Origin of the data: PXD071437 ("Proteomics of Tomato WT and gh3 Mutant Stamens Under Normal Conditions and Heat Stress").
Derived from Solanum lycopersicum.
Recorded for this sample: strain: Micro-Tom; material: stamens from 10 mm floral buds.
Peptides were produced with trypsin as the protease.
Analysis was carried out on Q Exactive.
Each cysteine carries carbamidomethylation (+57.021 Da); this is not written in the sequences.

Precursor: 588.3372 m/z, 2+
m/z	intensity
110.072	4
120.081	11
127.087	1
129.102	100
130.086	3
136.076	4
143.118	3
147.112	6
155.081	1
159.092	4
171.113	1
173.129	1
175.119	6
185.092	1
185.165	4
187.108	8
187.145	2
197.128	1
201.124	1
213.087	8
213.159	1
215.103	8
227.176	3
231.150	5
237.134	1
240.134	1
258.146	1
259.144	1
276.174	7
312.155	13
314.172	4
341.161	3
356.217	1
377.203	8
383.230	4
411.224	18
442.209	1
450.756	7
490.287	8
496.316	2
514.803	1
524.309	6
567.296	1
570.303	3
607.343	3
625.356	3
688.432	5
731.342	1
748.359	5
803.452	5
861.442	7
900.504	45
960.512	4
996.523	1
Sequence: FKPDVVITEK 0.99
Modifications: none; Molecular formula: C55H90N12O16; Mass error: +0.1 ppm; Share of listed intensity explained: 71%; Cleavages seen: 8 of 9; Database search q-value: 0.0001; Source protein: T-complex protein 1 subunit gamma (LOC101246428, A0A3Q7GLM4); Residues: 285-294; Species: Solanum lycopersicum; Order taken from the database: none
Annotation: 120.081: immonium F, 129.102: y1-H2O, 130.086: y1-NH3, 147.112: y1, 258.146: y2-H2O, 259.144: b2-NH3, 276.174: b2, 312.155: internal PDV, 314.172: internal DVV, 377.203: y3, 411.224: internal PDVV, 450.756: b8 2+, 490.287: y4, 514.803: y9 2+, 524.309: internal PDVVI, 570.303: b5-NH3, 625.356: internal PDVVIT, 688.432: y6, 803.452: y7, 900.504: b8